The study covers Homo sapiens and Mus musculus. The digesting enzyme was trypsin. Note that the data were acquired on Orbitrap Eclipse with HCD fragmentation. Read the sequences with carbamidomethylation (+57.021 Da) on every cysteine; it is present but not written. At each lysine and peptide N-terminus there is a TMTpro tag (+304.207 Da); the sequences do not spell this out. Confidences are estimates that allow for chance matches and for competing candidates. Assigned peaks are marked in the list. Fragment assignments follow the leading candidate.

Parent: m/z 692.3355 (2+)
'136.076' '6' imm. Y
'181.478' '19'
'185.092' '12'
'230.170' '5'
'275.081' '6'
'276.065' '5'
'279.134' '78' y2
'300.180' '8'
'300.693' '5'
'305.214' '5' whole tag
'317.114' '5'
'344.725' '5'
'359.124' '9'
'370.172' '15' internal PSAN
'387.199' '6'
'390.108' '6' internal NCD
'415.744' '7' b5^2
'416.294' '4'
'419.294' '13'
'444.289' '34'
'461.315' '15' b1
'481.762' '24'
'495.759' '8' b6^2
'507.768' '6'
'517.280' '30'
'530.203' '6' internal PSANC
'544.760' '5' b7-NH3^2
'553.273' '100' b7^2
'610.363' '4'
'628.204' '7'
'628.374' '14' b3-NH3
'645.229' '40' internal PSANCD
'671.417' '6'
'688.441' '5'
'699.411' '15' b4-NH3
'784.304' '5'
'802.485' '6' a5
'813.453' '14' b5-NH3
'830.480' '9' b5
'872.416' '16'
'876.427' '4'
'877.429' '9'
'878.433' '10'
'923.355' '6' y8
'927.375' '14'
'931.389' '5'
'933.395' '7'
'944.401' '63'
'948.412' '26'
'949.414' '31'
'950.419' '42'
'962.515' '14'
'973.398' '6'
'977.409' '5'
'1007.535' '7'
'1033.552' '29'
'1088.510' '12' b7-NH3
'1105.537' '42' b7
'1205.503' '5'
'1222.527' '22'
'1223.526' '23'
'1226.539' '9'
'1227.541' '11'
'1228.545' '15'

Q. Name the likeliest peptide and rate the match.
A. RPSANCDPY [0.90]

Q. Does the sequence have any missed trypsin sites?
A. No.

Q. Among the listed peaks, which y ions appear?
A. y2 and y8.

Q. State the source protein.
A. Glutamine synthetase (Glul, P15105, Mus musculus), residues 341 to 349; number of other genes with the same peptide: 1.

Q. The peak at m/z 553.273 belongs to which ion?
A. m/z 553.273 is labelled b7^2, which refers to the first 7 residues (RPSANCD), charge 2+.